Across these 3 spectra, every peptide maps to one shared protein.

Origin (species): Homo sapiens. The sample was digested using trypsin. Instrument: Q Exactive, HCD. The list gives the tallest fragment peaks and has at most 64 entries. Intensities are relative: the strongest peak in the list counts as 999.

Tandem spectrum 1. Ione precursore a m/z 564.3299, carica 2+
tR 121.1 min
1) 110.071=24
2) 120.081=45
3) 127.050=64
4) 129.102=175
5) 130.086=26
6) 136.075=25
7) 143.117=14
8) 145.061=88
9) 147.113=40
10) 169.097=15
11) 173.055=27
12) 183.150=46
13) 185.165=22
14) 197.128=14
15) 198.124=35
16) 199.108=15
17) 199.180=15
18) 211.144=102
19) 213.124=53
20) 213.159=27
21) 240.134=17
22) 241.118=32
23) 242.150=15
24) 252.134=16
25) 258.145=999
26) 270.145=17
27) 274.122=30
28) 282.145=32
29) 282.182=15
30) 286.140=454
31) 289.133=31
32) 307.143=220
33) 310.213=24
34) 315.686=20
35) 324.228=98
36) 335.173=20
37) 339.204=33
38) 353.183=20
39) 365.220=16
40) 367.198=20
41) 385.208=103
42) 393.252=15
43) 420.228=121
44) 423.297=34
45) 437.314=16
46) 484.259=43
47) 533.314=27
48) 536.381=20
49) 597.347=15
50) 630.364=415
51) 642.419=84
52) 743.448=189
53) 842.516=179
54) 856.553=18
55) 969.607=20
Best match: [+57.0215]-DLVLPLLC[+57.0215]K, 85%; D[+57.0215]LVLPLLC[+57.0215]K, 5%
The peaks do not settle the modification site.
Peak assignments, taking the likeliest candidate: 258.145 a2, 286.140 b2, 630.364 y5, 307.143 y2, 743.448 y6, 842.516 y7, 129.102 y1-H2O, 420.228 y3, 385.208 b3, 211.144 int(LP), 324.228 int(LPL), 145.061 a1, 183.150 int(LP-CO), 484.259 int(PLLC[+57.0215]), 147.113 y1, 423.297 int(LVLP), 289.133 y2-H2O, 274.122 int(LC[+57.0215]), 173.055 b1, 213.159 int(LV), 533.314 y4, 130.086 y1-NH3, 310.213 int(VLP), 185.165 int(LV-CO), 367.198 b3-H2O, 315.686 y5++, 437.314 int(LPLL)

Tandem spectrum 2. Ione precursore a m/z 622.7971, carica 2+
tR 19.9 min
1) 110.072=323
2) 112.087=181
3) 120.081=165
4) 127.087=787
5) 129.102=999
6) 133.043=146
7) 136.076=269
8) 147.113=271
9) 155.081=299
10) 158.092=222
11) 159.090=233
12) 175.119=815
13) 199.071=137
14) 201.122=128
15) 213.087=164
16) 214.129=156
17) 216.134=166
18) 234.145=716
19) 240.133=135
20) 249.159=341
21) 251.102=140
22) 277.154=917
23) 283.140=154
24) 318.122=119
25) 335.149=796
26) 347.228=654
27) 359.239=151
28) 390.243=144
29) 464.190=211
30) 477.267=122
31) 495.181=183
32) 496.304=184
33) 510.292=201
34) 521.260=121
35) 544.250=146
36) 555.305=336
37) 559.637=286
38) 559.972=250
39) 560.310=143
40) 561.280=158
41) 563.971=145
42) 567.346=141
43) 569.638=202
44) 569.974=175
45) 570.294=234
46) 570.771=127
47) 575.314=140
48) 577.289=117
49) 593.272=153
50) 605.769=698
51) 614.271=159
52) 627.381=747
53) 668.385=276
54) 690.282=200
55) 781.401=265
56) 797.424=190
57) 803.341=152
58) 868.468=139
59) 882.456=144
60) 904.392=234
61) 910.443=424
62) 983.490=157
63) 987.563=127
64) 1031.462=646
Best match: [+57.0215]-RPLMPEEC[+57.0215]R, 85%
Peak assignments: 175.119 y1, 335.149 y2, 1031.462 y8, 910.443 b7, 555.305 b4, 781.401 b6, 158.092 y1-NH3, 464.190 y3, 690.282 y5, 112.087 immonium R-NH3, 214.129 b1, 133.043 immonium C(cam), 318.122 y2-NH3

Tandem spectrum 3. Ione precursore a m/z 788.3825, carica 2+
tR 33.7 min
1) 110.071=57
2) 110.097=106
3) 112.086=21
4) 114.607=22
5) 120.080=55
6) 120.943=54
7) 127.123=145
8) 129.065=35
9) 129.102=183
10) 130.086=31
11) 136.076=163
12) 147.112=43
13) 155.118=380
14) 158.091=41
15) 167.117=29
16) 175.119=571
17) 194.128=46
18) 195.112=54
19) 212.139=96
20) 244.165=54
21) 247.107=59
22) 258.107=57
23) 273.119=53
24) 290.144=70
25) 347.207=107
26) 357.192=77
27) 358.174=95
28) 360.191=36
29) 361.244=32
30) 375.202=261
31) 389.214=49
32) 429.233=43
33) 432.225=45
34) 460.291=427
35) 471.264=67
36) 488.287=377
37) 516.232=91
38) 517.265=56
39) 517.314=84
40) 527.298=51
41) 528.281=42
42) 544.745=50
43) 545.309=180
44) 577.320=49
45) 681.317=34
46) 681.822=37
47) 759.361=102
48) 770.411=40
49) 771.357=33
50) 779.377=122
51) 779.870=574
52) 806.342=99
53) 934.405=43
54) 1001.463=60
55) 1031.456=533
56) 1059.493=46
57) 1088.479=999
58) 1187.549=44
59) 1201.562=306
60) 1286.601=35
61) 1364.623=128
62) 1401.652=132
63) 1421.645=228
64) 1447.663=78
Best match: [+26.0157]-KGYLGPQC[+57.0215]EQVDR, 90%
Peak assignments: 1088.479 y9, 779.870 prec-NH3++, 175.119 y1, 1031.456 y8, 460.291 a4, 155.118 b1, 488.287 b4, 1201.562 y10, 375.202 b3, 1421.645 y12, 545.309 b5, 136.076 immonium Y, 127.123 a1, 1401.652 b12, 1364.623 y11, 779.377 prec-H2O++, 347.207 a3, 806.342 y6, 212.139 b2, 358.174 b3-NH3, 516.232 y8++, 517.314 a5, 357.192 b3-H2O, 290.144 y2, 471.264 b4-NH3, 258.107 int(EQ), 195.112 b2-NH3, 273.119 y2-NH3, 527.298 b5-H2O, 544.745 y9++, 389.214 y3, 194.128 b2-H2O, 1059.493 b9, 1187.549 b10, 934.405 y7, 528.281 b5-NH3, 158.091 y1-NH3, 770.411 b7, 112.086 immonium R-NH3

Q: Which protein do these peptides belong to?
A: Hedgehog-interacting protein (HHIP, Q96QV1).

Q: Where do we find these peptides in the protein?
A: DLVLPLLCK (134-142), RPLMPEECR (587-595), KGYLGPQCEQVDR (659-671).

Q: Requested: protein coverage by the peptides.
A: covered=31; length=700 residues; coverage=4%